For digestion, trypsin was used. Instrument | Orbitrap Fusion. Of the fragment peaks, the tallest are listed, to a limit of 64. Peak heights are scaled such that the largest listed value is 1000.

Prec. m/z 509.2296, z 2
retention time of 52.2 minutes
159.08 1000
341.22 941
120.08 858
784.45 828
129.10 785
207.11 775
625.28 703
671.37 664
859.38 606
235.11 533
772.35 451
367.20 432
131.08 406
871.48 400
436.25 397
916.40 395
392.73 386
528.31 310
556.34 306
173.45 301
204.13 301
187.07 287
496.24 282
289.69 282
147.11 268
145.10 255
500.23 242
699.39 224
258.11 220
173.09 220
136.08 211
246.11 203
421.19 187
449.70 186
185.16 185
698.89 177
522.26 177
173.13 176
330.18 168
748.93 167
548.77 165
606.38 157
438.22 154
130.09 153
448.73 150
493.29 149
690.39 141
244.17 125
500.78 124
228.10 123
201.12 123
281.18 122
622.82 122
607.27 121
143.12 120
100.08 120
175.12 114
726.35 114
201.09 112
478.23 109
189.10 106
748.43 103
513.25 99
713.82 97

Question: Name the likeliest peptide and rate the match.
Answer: {"TGSFEEYGK": 0.99}

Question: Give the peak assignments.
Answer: 120.08: immonium F, 129.10: y1-18, 130.09: y1-17, 131.08: a2, 136.08: immonium Y, 147.11: y1, 159.08: b2, 204.13: y2, 228.10: b3-18, 246.11: b3, 367.20: y3, 421.19: y7-18^2, 449.70: y8-18^2, 478.23: y4-18, 496.24: y4, 500.23: prec-18^2, 607.27: y5-18, 625.28: y5, 772.35: y6, 859.38: y7, 916.40: y8
Probably co-isolated: FSLDSKPPK (2+), giving 235.11: b2, 244.17: y2, 341.22: y3, 556.34: y5, 671.37: y6, 784.45: y7, 871.48: y8